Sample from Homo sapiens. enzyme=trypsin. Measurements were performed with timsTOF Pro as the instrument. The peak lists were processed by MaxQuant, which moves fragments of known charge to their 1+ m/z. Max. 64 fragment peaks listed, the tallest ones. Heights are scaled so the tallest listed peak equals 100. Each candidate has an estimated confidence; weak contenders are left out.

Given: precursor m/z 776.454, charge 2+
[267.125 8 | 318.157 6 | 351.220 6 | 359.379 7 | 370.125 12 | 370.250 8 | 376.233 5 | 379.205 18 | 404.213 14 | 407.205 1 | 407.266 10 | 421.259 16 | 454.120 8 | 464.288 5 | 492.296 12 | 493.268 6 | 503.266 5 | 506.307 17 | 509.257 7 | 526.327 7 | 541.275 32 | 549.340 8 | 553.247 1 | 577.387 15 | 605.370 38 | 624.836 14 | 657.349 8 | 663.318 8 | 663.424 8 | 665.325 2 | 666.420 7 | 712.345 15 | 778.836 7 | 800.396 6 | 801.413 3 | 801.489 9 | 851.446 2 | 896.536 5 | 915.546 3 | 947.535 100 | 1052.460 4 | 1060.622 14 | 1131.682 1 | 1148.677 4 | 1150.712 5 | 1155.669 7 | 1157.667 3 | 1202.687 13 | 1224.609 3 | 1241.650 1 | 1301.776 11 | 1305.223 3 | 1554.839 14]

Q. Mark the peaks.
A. 404.21 is y3 +QEK, 541.28 is y4 +H, 947.54 is y8, 1060.62 is y9 +L, 1202.69 is y11 +AA, 1301.78 is y12 +V, 421.26 is b4, 492.30 is b5 +A, 605.37 is b6 +L, 1148.68 is b11, 577.39 is a6, 407.27 is internal LPPV

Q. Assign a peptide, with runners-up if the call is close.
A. LHVAALPPVIHQEK
Est. probability: 0.99

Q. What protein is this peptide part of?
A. Matrix-remodeling-associated protein 5 (MXRA5, Q9NR99), residues 2040 to 2053.

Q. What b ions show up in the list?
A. b4, b5, b6 and b11.

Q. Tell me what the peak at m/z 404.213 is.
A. You are looking at y3 at m/z 404.213, which corresponds to the last 3 residues (QEK), charge 1+.

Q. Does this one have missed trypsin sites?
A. No site was missed.